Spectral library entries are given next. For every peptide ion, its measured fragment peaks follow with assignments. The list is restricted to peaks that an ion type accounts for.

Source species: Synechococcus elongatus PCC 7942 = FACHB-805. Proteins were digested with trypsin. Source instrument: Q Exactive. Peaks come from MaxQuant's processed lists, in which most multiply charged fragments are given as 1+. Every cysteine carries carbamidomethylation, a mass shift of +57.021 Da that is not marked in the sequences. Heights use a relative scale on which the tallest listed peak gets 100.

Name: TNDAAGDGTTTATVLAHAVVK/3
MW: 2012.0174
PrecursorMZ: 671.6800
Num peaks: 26
110.072 15 immonium H
129.066 35 int AG
129.102 31 y1-H2O
130.086 20 y1-NH3
147.113 37 y1
157.134 19 int LA-CO
159.077 16 int GT
185.128 25 int LA
187.071 15 int DA
216.098 69 b2
230.077 25 int ND
246.181 21 y2
301.115 14 int NDA
313.114 20 b3-H2O
314.096 29 b3-NH3
331.124 100 b3
385.137 23 b4-NH3
402.162 26 b4
416.286 17 y4
553.347 26 y5
624.383 29 y6
737.465 49 y7
937.583 47 y9
1008.620 37 y10
1109.667 29 y11
1210.708 22 y12
How sure: 99%

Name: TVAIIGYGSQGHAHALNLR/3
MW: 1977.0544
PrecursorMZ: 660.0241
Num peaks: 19
110.072 8 immonium H
136.076 59 immonium Y
157.134 19 int AI-CO
158.092 8 y1-NH3
173.128 100 a2
175.119 27 y1
185.128 9 int AI
186.088 6 int QG
201.123 70 b2
272.161 83 b3
273.119 7 int GSQ
288.203 7 y2
357.249 9 a4
385.247 13 b4
402.246 7 y3
586.368 8 y5
723.427 20 y6
931.520 6 y8
988.542 11 y9
How sure: 99%